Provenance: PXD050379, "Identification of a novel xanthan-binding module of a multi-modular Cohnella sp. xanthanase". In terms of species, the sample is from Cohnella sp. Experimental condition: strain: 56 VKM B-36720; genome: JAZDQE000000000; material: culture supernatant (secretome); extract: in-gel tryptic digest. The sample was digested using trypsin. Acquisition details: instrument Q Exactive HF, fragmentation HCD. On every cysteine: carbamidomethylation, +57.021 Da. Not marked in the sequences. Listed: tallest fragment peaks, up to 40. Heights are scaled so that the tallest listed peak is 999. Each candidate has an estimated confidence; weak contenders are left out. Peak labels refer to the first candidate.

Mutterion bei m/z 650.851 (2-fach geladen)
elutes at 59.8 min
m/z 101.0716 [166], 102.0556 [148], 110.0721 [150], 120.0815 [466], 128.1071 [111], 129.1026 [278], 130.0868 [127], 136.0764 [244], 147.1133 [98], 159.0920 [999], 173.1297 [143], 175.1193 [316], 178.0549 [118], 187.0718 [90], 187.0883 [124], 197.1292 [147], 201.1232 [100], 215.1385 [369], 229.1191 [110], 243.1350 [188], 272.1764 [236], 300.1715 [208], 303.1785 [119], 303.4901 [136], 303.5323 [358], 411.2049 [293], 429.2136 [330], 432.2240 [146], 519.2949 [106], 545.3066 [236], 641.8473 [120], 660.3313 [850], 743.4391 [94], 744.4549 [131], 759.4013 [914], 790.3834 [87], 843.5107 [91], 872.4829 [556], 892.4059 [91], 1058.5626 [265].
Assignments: W immonium at 159.0920; y7 at 759.4013; y6 at 660.3313; y8 at 872.4829; a2 at 215.1385; b3 at 429.2136; y1 at 175.1193; b3-18 at 411.2049; y9 at 1058.5626; y5 at 545.3066; internal-LW-28 at 272.1764; internal-LW at 300.1715; b2 at 243.1350; a1 at 102.0556; y4 at 432.2240; precursor-18^2+ at 641.8473; y3 at 303.1785; internal-DI at 229.1191; internal-DI-28 at 201.1232
Suggested sequence: ELWLVDIEAGR
Confidence: very strong
Mods: none; Calculated monoisotopic mass: 1299.6823 Da; Explained intensity: 66%; Backbone bonds with an ion: 8 of 10; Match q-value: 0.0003; Measured neutral mass: 1299.687 Da; Residues the ladder does not order: E1-L2, A9-G10